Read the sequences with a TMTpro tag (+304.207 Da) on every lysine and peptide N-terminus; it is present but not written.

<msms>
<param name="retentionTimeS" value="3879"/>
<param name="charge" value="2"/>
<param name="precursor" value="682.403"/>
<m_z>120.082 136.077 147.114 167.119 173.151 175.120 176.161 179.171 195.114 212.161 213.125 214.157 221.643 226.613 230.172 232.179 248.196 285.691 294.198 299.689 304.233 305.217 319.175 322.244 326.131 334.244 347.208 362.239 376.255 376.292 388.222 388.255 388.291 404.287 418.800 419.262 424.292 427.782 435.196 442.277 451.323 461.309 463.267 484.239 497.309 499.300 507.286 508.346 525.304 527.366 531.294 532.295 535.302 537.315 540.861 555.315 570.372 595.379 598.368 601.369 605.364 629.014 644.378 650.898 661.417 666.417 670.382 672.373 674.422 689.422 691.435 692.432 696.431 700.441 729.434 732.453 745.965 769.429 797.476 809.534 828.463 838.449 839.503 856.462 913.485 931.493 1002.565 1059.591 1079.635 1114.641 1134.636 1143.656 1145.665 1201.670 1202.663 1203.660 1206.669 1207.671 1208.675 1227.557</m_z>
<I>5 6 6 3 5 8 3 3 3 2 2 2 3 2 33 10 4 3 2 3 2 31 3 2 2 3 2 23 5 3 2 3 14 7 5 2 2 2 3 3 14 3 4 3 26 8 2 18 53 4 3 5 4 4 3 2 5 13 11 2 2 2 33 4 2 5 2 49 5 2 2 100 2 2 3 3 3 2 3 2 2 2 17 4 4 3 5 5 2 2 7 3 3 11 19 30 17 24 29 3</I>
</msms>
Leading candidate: GYFPSGK (high, 99%)
Chemical formula: C52[13C]14H100N10[15N]4O16 | Calculated monoisotopic mass: 1362.7793 Da | Bond coverage: 6 of 6 | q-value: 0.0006 | Taxon: Mus musculus | Neutral mass: 1362.791 Da
What each peak is: imm. F = 120.08; imm. Y = 136.08; tag ion = 305.22; a1 = 334.24; b1 = 362.24; y1 = 451.32; a2 = 497.31; y2 = 508.35; b2 = 525.30; y3 = 595.38; a3 = 644.38; b3 = 672.37; y4-H2O = 674.42; y4 = 692.43; b4 = 769.43; a5 = 828.46; b5-H2O = 838.45; y5 = 839.50; b5 = 856.46; b6 = 913.49; y6 = 1002.57

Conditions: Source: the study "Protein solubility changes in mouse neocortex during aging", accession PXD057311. Species: Mus musculus. Experimental condition: run type: fraction series; material: neocortex; fraction: basic pH fraction 20. Peptides were produced with trypsin as the protease. Precursors were fragmented using HCD; instrument: Orbitrap Exploris 480.